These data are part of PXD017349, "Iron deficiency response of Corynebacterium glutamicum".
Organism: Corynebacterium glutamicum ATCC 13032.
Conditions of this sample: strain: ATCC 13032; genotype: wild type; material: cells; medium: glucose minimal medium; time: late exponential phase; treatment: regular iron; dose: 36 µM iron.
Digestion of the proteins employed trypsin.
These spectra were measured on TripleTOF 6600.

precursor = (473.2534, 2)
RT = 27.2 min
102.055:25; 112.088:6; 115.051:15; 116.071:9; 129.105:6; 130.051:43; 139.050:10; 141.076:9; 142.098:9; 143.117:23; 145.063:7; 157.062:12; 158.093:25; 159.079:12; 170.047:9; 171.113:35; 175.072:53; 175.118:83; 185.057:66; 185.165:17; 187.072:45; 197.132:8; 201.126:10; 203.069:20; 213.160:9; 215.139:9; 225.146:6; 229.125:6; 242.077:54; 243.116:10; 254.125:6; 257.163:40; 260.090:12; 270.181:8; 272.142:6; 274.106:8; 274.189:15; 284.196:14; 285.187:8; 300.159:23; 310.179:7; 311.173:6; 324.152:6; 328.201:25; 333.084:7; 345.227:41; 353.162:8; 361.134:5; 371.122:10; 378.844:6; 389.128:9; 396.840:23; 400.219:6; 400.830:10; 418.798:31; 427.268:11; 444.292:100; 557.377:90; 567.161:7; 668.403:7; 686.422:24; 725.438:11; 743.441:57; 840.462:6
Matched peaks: 175.118 [y1 +R], 274.189 [y2 +V], 345.227 [y3 +A], 444.292 [y4 +V], 557.377 [y5 +I], 686.422 [y6 +E], 743.441 [y7 +G], 203.069 [b2 +DS], 260.090 [b3 +G], 389.128 [b4 +E], 158.093 [y1-NH3], 257.163 [y2-NH3], 328.201 [y3-NH3], 427.268 [y4-NH3], 668.403 [y6-H2O], 725.438 [y7-H2O], 185.057 [b2-H2O], 242.077 [b3-H2O], 371.122 [b4-H2O], 175.072 [a2], 361.134 [a4], 143.117 [int VA-CO], 159.079 [int GE-CO], 171.113 [int VA], 185.165 [int IV-CO], 187.072 [int GE], 213.160 [int IV], 270.181 [int VAV], 274.106 [int SGE], 284.196 [int IVA], 300.159 [int GEI], 102.055 [imm. E], 112.088 [imm. R-NH3]
Top hit: DSGEIVAVR
Conf.: 99%
Chemical formula: C39H68N12O15; Calculated mass: 944.4927 Da; Precursor mass error: -0.5 ppm; Explained intensity: 75%; Cleavages seen: 7 of 8; Organism: Corynebacterium glutamicum; Observed mass: 944.492 Da